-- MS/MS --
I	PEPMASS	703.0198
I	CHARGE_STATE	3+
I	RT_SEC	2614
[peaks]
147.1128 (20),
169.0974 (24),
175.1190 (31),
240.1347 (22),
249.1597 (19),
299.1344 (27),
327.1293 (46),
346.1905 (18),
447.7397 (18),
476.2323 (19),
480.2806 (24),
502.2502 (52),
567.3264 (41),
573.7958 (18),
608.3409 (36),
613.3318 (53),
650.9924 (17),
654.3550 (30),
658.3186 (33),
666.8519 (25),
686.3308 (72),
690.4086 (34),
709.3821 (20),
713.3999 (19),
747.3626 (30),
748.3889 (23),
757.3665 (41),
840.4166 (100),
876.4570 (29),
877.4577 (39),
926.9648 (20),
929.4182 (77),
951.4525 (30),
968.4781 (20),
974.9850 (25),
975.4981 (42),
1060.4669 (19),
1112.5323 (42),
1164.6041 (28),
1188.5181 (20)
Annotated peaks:
m/z 147.11: y1
m/z 476.23: y9-NH3²⁺
m/z 480.28: internal PPTLA
m/z 567.33: y5
m/z 608.34: internal PPTLAQ
m/z 654.36: y6
m/z 748.39: b8-H2O
m/z 840.42: y8
m/z 951.45: y9-NH3
m/z 968.48: y9
m/z 974.99: y19²⁺
m/z 1112.53: y11
Likeliest peptide: SAPPTLAQTQGSQGESPHSVK, 90%
Mods: none
Error: +1.6 ppm
Share of listed intensity explained: 31%
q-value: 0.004
Protein match: BTB/POZ domain-containing protein 8 (Btbd8, D4A0X3)
Measured neutral mass: 2106.038 Da
Probably co-isolated: ESGAMGDAPSPEEK/2 at m/z 702.80, with y4 502.25, y6 686.33, y7 757.37, y9 929.42, y10 1060.47, y12 1188.52

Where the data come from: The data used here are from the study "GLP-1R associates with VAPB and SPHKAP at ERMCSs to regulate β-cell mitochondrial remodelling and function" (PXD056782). Species sampled: Rattus norvegicus. Digestion enzyme: trypsin. The instrument was Q Exactive, and the fragmentation method was HCD.